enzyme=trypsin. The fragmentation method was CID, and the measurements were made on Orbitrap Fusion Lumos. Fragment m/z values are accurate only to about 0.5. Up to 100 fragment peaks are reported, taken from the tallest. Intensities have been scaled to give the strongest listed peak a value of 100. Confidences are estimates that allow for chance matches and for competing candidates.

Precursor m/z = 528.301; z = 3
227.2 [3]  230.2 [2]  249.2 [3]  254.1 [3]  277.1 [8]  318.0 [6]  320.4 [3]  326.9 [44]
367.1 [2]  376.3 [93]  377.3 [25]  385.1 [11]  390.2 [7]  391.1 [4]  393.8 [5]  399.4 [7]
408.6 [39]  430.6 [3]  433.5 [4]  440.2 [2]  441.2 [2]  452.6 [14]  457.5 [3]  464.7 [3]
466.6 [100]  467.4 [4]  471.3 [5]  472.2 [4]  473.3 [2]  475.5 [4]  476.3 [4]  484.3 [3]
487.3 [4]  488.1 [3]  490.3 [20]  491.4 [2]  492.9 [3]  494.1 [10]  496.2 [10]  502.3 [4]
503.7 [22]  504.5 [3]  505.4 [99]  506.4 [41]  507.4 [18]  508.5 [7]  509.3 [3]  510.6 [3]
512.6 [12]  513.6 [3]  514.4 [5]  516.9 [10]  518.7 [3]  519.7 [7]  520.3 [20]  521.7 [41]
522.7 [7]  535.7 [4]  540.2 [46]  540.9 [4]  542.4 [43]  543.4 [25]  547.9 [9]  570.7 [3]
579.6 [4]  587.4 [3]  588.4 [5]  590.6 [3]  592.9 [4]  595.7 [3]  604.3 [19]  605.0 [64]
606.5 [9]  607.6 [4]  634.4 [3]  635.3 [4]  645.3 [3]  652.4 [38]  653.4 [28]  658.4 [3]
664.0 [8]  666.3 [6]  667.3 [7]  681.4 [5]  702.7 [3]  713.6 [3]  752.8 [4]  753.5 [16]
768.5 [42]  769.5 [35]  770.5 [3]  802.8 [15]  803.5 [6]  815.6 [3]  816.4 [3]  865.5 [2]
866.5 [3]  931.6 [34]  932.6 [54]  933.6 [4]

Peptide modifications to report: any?
Yes. Modification(s): a TMT 6/10/11-plex tag on the N-terminus and a TMT 6/10/11-plex tag on K9.

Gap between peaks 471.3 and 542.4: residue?
Measured gap 71.1 versus residue mass 71.0: a match to alanine (A).

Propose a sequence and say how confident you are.
(tmt)-QIAPEYFEK(tmt), 0.99

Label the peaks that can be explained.
466.6 [b6++]; 505.4 [y2+]; 376.3 [y1+]; 540.2 [b7++]; 326.9 [y3++]; 542.4 [b3+]; 768.5 [b5+]; 506.4 [y2+ isotope]; 408.6 [y4++]; 652.4 [y3+]; 931.6 [b6+]; 377.3 [y1+ isotope]; 604.3 [b8++ or y8-H2O++]; 512.6 [y6-H2O++]; 385.1 [b5++]; 547.9 [y7-H2O++]; 471.3 [b2+]; 514.4 [a3+]; 487.3 [y2-H2O+]; 815.6 [y4+]; 634.4 [y3-H2O+]

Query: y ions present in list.
y1, y2, y3 and y4.